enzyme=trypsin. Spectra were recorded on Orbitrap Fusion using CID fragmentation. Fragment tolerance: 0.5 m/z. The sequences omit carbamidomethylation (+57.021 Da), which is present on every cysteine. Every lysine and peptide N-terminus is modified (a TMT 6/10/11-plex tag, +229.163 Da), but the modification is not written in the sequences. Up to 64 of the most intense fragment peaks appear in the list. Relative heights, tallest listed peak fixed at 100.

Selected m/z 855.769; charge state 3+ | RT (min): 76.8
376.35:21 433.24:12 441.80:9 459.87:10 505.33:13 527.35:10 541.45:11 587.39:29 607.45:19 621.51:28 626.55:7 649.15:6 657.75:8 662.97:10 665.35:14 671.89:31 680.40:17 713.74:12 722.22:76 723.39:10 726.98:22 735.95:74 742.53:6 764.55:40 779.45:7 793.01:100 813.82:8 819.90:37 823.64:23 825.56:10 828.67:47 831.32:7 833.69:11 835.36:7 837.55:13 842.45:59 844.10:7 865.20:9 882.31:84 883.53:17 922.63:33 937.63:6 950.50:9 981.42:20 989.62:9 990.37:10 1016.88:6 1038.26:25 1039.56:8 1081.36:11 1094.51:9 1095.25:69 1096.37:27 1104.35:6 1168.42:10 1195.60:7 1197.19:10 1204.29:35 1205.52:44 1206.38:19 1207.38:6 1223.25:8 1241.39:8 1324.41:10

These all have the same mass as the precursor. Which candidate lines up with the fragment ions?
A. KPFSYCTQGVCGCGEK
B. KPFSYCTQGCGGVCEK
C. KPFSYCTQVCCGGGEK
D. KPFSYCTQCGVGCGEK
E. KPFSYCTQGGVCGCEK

E. Matched b and y ions: 23 for A, 22 for B, 18 for C, 21 for D and 28 for E.

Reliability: confident, 99%
Annotated peaks: [(376.35, "y1"), (441.80, "y5(2+)"), (459.87, "b4(2+)"), (505.33, "y2"), (541.45, "b5(2+)"), (587.39, "b1"), (621.51, "b6(2+)"), (662.97, "y10(2+)"), (665.35, "y3"), (671.89, "b7(2+)"), (722.22, "y4"), (723.39, "y4 iso1"), (726.98, "b8-18(2+)"), (735.95, "b8(2+)"), (764.55, "b9(2+)"), (793.01, "b10(2+)"), (831.32, "b3"), (842.45, "b11(2+)"), (865.20, "y5-17"), (882.31, "y5"), (922.63, "b12(2+)"), (981.42, "y6"), (990.37, "y15(2+)"), (1038.26, "y7"), (1081.36, "b5"), (1095.25, "y8 or b15(2+)"), (1223.25, "y9"), (1324.41, "y10")]